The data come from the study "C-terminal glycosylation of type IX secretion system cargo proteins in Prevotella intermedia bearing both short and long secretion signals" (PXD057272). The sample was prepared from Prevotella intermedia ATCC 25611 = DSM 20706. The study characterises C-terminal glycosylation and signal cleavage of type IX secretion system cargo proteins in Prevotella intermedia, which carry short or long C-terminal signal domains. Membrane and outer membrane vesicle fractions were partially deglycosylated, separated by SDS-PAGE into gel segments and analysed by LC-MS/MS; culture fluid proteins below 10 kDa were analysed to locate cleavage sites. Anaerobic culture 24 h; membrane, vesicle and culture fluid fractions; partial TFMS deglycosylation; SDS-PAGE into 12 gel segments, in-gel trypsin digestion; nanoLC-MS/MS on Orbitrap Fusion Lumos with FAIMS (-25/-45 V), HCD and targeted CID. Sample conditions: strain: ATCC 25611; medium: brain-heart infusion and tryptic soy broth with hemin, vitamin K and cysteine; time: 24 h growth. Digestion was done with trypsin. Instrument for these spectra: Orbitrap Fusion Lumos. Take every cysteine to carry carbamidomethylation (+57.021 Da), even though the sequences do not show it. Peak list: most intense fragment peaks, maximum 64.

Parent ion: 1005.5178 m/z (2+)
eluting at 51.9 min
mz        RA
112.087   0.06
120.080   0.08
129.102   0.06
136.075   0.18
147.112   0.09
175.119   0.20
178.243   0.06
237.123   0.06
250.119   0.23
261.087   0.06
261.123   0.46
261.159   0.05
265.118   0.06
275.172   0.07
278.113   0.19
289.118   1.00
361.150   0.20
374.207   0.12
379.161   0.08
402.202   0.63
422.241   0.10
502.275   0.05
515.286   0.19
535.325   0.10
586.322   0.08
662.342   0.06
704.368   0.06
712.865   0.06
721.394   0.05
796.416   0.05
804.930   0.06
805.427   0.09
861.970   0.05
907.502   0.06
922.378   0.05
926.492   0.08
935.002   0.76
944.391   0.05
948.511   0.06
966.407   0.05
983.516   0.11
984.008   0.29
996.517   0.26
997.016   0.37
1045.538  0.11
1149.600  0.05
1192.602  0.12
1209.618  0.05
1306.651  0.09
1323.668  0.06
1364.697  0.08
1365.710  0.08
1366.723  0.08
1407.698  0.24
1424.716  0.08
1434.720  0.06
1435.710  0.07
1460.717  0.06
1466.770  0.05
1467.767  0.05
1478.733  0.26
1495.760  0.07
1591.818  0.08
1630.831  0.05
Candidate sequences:
  (+26)-DFLIATNFNLNTTSTRR [90%]
Modifications: an acetaldehyde adduct on the N-terminus
Calculated mass: 2009.0330 Da
Share of listed intensity explained: 67%
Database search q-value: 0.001
Neutral mass: 2009.021 Da
Interpreted peaks: 112.087 -> imm R-NH3; 120.080 -> imm F; 175.119 -> y1; 261.123 -> a2; 261.159 -> FL internal; 289.118 -> b2; 374.207 -> a3; 402.202 -> b3; 502.275 -> y4-NH3; 515.286 -> b4; 586.322 -> b5; 662.342 -> y11^2; 704.368 -> y6-NH3; 712.865 -> y12^2; 721.394 -> y6; 796.416 -> y14-NH3^2; 804.930 -> y14^2; 805.427 -> y14^2+i; 926.492 -> y16-NH3^2; 935.002 -> y16^2; 996.517 -> p-H2O^2; 997.016 -> p-NH3^2; 1045.538 -> y9-NH3; 1192.602 -> y10-NH3; 1306.651 -> y11-NH3; 1323.668 -> y11; 1407.698 -> y12-NH3; 1424.716 -> y12; 1478.733 -> y13-NH3; 1495.760 -> y13; 1591.818 -> y14-NH3